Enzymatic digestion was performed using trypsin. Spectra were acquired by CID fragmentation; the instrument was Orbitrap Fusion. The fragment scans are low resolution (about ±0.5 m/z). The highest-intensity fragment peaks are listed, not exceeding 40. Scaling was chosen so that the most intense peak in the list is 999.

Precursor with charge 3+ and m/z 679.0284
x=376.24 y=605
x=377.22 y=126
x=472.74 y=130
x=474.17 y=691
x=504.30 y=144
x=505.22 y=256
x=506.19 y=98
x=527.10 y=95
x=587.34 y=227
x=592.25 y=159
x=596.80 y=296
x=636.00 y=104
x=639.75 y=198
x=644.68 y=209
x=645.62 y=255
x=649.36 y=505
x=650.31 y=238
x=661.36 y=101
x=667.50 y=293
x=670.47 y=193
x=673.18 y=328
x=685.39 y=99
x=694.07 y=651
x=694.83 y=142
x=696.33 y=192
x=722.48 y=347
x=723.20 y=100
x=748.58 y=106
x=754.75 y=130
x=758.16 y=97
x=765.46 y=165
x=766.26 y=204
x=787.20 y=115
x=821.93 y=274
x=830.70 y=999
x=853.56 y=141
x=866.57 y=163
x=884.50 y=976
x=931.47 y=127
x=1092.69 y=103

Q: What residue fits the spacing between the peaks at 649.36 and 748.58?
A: The separation is 99.22, consistent with valine (V) at residue mass 99.07.

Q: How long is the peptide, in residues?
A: 16 amino acid residues.

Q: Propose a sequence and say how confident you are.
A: HFLENLVTAFDVGSEK(tmt)
Match confidence: very strong, 99%

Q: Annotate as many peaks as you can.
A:
ion	m/z
y1	376.24
y1 M+1	377.22
b9-H2O++	504.30
y2	505.22
y2 M+1	506.19
b4	527.10
y3	592.25
b11++	644.68
y4	649.36
y4 M+1	650.31
precursor-H2O+++	673.18
b12++	694.07
b13++	722.48
y5	748.58
y12++	754.75
b14++	766.26
b15++	830.70
b7	853.56

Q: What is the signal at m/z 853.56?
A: The annotation at m/z 853.56 is b7, which stands for the first 7 residues (HFLENLV), charge 1+.

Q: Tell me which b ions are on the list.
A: b4, b7, b11, b12, b13, b14 and b15.

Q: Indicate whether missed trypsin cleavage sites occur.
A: No site was missed.

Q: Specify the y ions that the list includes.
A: y1, y2, y3, y4, y5 and y12.